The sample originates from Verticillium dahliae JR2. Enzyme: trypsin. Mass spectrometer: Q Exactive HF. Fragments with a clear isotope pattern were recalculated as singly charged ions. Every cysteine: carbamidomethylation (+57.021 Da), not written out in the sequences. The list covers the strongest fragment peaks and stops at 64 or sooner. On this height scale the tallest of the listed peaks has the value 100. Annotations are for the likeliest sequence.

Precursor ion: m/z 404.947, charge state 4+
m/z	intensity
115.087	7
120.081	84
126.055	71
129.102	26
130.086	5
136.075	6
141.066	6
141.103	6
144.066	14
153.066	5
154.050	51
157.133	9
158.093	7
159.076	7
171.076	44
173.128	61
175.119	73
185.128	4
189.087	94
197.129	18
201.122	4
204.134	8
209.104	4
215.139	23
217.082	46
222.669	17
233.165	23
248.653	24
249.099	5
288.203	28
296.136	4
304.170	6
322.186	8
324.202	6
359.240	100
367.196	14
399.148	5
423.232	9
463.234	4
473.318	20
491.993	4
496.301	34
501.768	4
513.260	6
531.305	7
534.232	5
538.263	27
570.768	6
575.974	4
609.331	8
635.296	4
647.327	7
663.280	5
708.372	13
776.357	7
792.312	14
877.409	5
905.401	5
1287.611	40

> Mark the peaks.
175.12 y1+ +R, 288.20 y2+ +I, 359.24 y3+ +A, 496.30 y4+ +H, 248.65 y4++, 513.26 y8++, 570.77 y9++ +D, 1287.61 y10+ +F, 217.08 b2+ +SE, 158.09 y1-NH3+, 304.17 y5-H2O++, 635.30 y10-H2O++, 189.09 a2+, 157.13 int AI-CO, 185.13 int AI, 209.10 int HA, 322.19 int HAI, 534.23 int FDRD, 120.08 immonium F

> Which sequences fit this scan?
SELFDRDEEHAIR
Est. probability: 99%

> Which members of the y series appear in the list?
y1, y2, y3, y4, y8, y9 and y10.

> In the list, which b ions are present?
b2.

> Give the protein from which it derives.
Fatty acid synthase subunit beta (VDGE_00631, A0A444S966), residues 608 to 620 (other genes whose proteins hold it: 1).